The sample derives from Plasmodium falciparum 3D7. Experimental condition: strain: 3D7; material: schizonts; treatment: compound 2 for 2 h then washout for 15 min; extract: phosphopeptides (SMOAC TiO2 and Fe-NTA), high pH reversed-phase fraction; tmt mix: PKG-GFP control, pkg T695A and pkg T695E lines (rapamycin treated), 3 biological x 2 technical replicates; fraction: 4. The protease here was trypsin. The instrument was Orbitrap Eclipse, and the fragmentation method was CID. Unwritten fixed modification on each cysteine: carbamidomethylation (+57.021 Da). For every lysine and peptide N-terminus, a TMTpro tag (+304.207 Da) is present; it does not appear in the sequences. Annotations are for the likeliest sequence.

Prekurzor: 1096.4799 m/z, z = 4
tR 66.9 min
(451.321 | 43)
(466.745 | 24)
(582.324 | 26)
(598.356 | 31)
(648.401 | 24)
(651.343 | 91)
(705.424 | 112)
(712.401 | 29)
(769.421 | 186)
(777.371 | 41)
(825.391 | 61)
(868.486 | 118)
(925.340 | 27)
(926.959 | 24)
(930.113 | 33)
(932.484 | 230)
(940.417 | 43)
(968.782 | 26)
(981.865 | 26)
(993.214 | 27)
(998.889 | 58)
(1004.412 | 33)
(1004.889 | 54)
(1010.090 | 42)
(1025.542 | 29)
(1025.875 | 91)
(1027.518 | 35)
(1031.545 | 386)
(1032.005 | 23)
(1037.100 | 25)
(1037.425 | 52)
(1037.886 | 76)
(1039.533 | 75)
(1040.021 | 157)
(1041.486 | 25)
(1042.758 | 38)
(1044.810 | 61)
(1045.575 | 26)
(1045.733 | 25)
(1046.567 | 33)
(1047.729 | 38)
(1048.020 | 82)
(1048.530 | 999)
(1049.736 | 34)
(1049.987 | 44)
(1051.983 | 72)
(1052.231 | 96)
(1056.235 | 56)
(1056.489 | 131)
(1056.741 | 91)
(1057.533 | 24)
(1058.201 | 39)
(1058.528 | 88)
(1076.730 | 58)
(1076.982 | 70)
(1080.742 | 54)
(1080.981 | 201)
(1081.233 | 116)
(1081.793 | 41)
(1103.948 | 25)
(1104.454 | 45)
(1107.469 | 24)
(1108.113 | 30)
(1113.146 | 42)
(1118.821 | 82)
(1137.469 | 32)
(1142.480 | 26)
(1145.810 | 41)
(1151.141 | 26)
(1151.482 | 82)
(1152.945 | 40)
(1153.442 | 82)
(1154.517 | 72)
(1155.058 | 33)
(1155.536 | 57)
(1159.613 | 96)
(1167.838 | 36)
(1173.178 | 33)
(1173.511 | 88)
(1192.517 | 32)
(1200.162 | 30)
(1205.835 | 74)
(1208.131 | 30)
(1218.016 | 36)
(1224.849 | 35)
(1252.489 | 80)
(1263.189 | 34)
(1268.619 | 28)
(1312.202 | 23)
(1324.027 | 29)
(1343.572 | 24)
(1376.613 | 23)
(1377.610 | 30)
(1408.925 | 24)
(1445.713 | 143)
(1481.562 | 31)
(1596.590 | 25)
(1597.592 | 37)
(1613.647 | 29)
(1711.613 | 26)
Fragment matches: y1 +K 451.321; y2 +M(ox) 598.356; y3 +N 712.401; y4 +G 769.421; y5 +Y 932.484; y5(2+) 466.745; y6 +I 1045.575; y7 +N 1159.613; y15(2+) 1040.021; b2 +NY 582.324; b6 1137.469; b7 +D 1252.489; b9 +ND 1481.562; b10 +D 1596.590; b11 +D 1711.613; b13(2+) +HN 981.865; b16(2+) +IND 1152.945; b22(3+) 1004.412; b26(3+) 1151.141; y3-CH4SO 648.401; y4-CH4SO 705.424; y5-CH4SO 868.486; b4-H3PO4 825.391; b5-H3PO4 940.417; b7-H3PO4 1154.517; b11-H3PO4 1613.647; b16-H3PO4(2+) 1103.948; b16-H3PO4(2+)+i 1104.454; b26(3+)+i 1151.482; b16(2+)+i 1153.442; b10+i 1597.592
Best candidate: NYCT(ph)DVDNDDDHNINDNINHNNNVNIYGNM(ox)K
Conf.: 0.99
Mods: phosphorylation on T4 and oxidation on M30; Monoisotopic mass: 4381.8887 Da; Intensity explained: 28%; Bond coverage: 16 of 30; Species: Plasmodium falciparum